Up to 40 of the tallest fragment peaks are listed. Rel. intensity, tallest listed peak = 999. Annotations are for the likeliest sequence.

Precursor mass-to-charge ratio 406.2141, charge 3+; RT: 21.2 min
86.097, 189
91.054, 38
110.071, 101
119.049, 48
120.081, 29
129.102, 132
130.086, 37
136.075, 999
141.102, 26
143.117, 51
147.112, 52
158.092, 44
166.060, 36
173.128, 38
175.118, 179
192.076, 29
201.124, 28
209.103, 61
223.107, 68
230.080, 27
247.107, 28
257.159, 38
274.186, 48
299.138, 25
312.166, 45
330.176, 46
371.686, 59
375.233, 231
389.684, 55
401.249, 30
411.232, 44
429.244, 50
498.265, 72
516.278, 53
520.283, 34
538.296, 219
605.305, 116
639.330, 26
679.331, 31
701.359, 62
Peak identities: 136.075 imm. Y; 158.092 y1-NH3+; 173.128 internal TV-CO; 175.118 y1+; 201.124 internal TV; 257.159 y2-NH3+; 274.186 y2+; 312.166 b4-H2O+; 330.176 b4+; 375.233 y3+; 401.249 a5+; 411.232 b5-H2O+; 429.244 b5+; 498.265 b6-H2O+; 516.278 b6+; 520.283 y4-H2O+; 538.296 y4+; 701.359 y5+
Hits:
1) KGGSVSYYTVR (firm, 99%)
Modifications: none | Chemical formula: C54H85N15O17 | Theoretical neutral mass: 1215.6248 Da | Explained intensity: 64% | Bonds covered: 7 of 10 | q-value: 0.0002 | Species: Nitrospira moscoviensis

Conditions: The sample was taken from Nitrospira moscoviensis. Conditions of this sample: run type: fraction series; strain: M-1; genome: NZ_CP011801.1; material: cells; medium: NOB mineral salts medium with nitrite; setting: membrane bioreactor, steady state; extract: soluble protein fraction, high pH reversed-phase fractionated; fraction: high pH fraction 3. The proteins were cleaved with trypsin. Acquired on Q Exactive.